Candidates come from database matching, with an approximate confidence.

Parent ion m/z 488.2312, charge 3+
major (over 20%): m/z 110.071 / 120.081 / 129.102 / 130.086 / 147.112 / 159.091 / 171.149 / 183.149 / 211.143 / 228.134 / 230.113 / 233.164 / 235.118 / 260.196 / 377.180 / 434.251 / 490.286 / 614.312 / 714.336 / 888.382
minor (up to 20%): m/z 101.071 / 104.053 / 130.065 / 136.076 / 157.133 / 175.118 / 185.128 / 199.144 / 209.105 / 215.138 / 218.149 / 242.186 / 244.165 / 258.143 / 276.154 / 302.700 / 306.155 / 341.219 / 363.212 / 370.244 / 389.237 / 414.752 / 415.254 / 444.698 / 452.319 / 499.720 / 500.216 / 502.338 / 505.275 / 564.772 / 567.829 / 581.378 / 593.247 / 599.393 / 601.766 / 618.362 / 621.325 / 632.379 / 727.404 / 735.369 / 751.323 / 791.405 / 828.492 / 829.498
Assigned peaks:
y1 147.112
y2 218.149
y7 751.323
y8 888.382
y8++ 444.698
y10++ 601.766
y1-H2O 129.102
y1-NH3 130.086
y9-H2O++ 499.720
y9-NH3++ 500.216
y10-NH3++ 593.247
a2 233.164
imm(Q) 101.071
imm(M) 104.053
imm(H) 110.071
imm(F) 120.081
imm(W) 159.091
Best match: FLWQHGEESMAK (confidence 0.90)
Modified residues: none; Elemental formula: C66H95N17O19S; Bonds covered: 5 of 11; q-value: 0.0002; Protein match: Transient receptor potential cation channel subfamily M member 7 (Trpm7, Q923J1); Residues: 640-651; Taxon: Mus musculus; Measured neutral mass: 1461.672 Da
Probably co-isolated: KQIEDLNMTLEK (3+), giving y2 276.154, b3 370.244, y3 389.237, y4 490.286, b5 614.312, y5 621.325, y6 735.369

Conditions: Organism(s): Mus musculus. Conditions of this sample: strain: NRAS-mutated mouse melanoma cells; material: cultured melanoma cells; medium: HAM F-12 with 10% fetal bovine serum; extract: anti-ARAF immunoprecipitation, on-bead tryptic digest. The protease used was trypsin. The measurements used Q Exactive HF-X as the mass spectrometer and HCD for fragmentation.